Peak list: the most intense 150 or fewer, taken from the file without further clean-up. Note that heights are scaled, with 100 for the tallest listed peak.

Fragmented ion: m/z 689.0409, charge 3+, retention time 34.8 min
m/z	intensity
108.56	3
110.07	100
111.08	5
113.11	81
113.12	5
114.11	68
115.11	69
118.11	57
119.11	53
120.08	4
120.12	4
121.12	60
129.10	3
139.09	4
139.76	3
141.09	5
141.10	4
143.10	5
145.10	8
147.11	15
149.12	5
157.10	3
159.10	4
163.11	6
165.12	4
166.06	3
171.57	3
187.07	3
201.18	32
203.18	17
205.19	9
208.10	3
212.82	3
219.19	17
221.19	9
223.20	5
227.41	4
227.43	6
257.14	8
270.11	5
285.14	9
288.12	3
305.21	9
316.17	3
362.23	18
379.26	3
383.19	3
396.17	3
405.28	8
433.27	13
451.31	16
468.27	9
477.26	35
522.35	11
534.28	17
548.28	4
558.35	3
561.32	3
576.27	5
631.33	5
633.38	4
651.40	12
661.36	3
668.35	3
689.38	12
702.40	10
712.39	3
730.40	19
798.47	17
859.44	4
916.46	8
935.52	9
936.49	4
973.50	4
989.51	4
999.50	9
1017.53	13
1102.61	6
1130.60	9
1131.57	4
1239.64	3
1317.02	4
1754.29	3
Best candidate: [+304.2054]-GDGPVQ[+0.9840]GTIHFEAK[+304.2054] [almost certain, 99%]
PTMs: an iTRAQ 8-plex tag on the N-terminus, deamidation on Q6 and an iTRAQ 8-plex tag on K14
Chemical formula: C78[13C]14H145N23[15N]2O28
Error: -4.5 ppm
Share of listed intensity explained: 73%
Backbone bonds with an ion: 12 of 13
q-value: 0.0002
Peak annotations: 110.07 -> imm H; 111.08 -> imm H isotope; 113.11 -> tag reporter; 113.12 -> tag reporter; 114.11 -> tag reporter; 115.11 -> tag reporter; 118.11 -> tag reporter; 119.11 -> tag reporter; 120.12 -> tag reporter; 121.12 -> tag reporter; 187.07 -> internal-Q[+0.9840]G; 257.14 -> internal-HF-CO; 270.11 -> internal-DGP; 285.14 -> internal-HF; 288.12 -> internal-Q[+0.9840]GT; 305.21 -> whole tag; 362.23 -> b1; 383.19 -> internal-GPVQ[+0.9840]; 451.31 -> y1; 468.27 -> y5++; 477.26 -> b2; 522.35 -> y2; 534.28 -> b3; 631.33 -> b4; 633.38 -> y3-H2O; 651.40 -> y3; 702.40 -> a5; 712.39 -> b5-H2O; 730.40 -> b5; 798.47 -> y4; 859.44 -> b6; 916.46 -> b7; 935.52 -> y5; 999.50 -> b8-H2O; 1102.61 -> a9; 1130.60 -> b9

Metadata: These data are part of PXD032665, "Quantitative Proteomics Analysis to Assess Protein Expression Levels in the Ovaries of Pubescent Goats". Sample: Capra hircus. The protein sample was treated with trypsin for digestion. Measured on Q Exactive HF.